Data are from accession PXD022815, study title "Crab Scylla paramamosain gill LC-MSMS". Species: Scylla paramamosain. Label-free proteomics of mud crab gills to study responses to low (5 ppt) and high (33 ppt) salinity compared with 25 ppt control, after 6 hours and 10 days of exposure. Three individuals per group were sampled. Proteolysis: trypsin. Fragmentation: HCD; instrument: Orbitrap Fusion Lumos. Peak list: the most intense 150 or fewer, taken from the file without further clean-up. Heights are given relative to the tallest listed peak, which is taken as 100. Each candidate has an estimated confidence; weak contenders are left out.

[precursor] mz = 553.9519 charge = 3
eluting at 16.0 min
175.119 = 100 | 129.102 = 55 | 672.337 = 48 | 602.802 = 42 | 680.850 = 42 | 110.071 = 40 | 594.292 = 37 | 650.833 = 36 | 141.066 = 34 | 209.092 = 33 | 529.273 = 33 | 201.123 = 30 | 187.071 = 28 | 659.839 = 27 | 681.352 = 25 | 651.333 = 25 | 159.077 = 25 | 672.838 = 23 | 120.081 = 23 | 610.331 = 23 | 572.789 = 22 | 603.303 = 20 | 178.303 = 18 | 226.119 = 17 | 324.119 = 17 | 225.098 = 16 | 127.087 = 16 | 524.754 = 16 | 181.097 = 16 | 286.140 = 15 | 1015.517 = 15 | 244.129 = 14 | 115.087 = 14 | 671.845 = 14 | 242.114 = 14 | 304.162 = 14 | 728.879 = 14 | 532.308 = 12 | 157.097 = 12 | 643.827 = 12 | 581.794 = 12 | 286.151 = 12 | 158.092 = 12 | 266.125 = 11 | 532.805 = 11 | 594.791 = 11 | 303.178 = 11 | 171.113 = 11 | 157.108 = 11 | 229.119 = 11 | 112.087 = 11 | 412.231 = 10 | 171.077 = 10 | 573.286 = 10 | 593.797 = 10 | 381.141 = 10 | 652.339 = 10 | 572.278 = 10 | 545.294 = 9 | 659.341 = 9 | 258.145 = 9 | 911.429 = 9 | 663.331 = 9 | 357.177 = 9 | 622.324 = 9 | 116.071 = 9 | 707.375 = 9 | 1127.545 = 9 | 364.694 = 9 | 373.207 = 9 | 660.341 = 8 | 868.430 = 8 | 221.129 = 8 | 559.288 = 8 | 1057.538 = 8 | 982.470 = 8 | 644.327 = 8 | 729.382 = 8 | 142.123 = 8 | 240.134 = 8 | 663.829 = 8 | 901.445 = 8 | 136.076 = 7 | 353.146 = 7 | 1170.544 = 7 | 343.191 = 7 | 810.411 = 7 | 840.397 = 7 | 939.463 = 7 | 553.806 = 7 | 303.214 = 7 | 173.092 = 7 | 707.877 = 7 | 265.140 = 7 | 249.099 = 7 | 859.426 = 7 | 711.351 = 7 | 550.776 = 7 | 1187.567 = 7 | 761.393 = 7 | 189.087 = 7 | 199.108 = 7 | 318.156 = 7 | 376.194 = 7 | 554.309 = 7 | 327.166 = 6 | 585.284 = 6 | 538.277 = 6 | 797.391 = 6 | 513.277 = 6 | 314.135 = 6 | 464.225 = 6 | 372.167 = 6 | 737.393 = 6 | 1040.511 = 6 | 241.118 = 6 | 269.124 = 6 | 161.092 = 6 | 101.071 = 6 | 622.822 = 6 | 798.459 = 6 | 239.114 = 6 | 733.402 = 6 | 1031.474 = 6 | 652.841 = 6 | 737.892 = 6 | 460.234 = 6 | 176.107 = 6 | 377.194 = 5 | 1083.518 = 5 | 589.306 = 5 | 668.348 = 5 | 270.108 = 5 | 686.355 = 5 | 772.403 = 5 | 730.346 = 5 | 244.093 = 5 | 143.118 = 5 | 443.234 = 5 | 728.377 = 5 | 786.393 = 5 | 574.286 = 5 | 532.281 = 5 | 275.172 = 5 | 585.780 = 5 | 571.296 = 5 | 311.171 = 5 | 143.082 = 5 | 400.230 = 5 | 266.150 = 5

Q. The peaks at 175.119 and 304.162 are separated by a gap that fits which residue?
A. Gap: 129.043 | Match: glutamate (E) | Residue mass: 129.043

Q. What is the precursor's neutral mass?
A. 1658.834 Da, i.e. (m/z − 1.00728) × 3.

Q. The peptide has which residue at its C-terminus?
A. The residue is arginine (R).

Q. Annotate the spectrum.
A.
175.119 y1 +R
304.162 y2 +E
589.306 y4 +ER
373.207 y5^2 +R
559.288 y9^2
602.802 y10^2 +S
680.850 y12^2 +GV
737.393 y13^2 +L
187.071 b2 +AD
357.177 b4 +LG
786.393 b9
157.108 y1-18
158.092 y1-17
286.151 y2-18
443.234 y3-17
571.296 y4-18
572.278 y4-17
728.377 y5-17
364.694 y5-17^2
550.776 y9-17^2
1187.567 y10-17
593.797 y10-18^2
594.292 y10-17^2
643.827 y11-17^2
671.845 y12-18^2
672.337 y12-17^2
728.879 y13-17^2
159.077 a2
226.119 int GVS-18
244.129 int GVS
286.140 int DLG
112.087 immonium R-17
594.791 y10-17^2 isotope
603.303 y10^2 isotope
644.327 y11-17^2 isotope
672.838 y12-17^2 isotope
681.352 y12^2 isotope
729.382 y13-17^2 isotope
737.892 y13^2 isotope

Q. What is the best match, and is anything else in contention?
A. ADLGVSTAAERERER - near certain, 99%

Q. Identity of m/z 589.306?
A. m/z 589.306 corresponds to y4, i.e. the last 4 residues (ERER), charge 1+.

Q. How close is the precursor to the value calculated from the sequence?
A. The theoretical m/z is 553.9518, which gives an error of +0.2 ppm.